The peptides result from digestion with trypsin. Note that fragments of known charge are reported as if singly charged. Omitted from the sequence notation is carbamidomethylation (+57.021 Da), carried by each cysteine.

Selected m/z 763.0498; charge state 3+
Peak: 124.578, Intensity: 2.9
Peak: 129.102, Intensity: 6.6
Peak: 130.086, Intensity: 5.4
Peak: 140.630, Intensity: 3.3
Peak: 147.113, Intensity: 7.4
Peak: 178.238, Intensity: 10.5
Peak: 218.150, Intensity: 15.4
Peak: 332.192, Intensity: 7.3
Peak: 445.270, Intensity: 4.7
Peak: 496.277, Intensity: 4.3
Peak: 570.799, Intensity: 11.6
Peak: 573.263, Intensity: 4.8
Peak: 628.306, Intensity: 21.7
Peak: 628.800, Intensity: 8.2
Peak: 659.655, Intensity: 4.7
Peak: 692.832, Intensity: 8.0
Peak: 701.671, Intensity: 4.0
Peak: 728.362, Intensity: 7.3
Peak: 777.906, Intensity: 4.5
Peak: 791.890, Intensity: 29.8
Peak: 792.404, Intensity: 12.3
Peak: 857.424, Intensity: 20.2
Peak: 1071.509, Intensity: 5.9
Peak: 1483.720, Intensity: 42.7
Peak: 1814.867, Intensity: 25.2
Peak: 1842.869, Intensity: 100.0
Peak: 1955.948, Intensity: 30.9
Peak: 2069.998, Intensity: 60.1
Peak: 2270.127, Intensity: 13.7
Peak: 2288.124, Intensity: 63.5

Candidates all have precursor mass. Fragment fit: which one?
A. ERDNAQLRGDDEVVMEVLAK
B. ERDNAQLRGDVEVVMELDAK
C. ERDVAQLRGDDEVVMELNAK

The answer is C.

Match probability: 99%
Annotation: 129.102 (y1-H2O) | 130.086 (y1-NH3) | 147.113 (y1) | 218.150 (y2) | 332.192 (y3) | 445.270 (y4) | 570.799 (b10++) | 628.306 (b11++) | 692.832 (b12++) | 791.890 (b14++) | 857.424 (b15++) | 1483.720 (b13) | 1814.867 (a16) | 1842.869 (b16) | 1955.948 (b17) | 2069.998 (b18)